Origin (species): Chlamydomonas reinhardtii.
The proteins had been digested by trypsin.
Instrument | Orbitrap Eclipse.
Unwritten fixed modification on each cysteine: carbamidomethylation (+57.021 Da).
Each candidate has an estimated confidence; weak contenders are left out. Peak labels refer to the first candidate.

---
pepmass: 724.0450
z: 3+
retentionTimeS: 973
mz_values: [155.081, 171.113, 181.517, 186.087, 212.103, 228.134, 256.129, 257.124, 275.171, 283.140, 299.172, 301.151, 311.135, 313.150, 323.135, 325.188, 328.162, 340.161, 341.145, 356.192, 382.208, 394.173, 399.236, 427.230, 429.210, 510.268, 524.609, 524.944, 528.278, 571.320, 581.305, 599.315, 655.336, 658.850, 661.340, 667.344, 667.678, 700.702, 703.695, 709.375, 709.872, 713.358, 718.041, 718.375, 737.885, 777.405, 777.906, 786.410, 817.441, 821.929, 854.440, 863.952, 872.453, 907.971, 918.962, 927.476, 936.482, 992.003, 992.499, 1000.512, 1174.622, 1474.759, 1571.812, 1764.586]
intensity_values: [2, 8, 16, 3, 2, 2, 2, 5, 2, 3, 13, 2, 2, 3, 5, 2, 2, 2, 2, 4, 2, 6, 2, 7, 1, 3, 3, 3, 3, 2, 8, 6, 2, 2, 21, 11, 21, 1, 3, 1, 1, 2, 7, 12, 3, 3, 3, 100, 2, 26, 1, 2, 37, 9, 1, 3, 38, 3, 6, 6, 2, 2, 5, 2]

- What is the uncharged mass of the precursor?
  2169.113 Da, which is the difference m/z − 1.00728 multiplied by 3.

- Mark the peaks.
  275.171	y3
817.441	y9
1174.622	y12
658.850	y14^2+
709.375	y15^2+
1474.759	y16
737.885	y16^2+
1571.812	y17
786.410	y17^2+
821.929	y18^2+
872.453	y19^2+
907.971	y20^2+
936.482	y21^2+
1000.512	y22^2+
667.344	y22^3+
171.113	b2
299.172	b3
356.192	b4
427.230	b5
528.278	b6
599.315	b7
854.440	b10
777.405	y17-H2O^2+
927.476	y21-H2O^2+
992.003	y22-NH3^2+
510.268	b6-H2O
581.305	b7-H2O
399.236	a5
571.320	a7
718.041	parent-H2O^3+
718.375	parent-NH3^3+
155.081	internal PG
186.087	internal QG
228.134	internal VQ
256.129	internal PGT
257.124	internal QGA
301.151	internal GATA
667.678	y22^3+ iso1
709.872	y15^2+ iso1
777.906	y17-H2O^2+ iso1
992.499	y22-NH3^2+ iso1

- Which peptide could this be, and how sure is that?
  1. AVQGATAPGTAANSRPATTATGAK (high, 99%)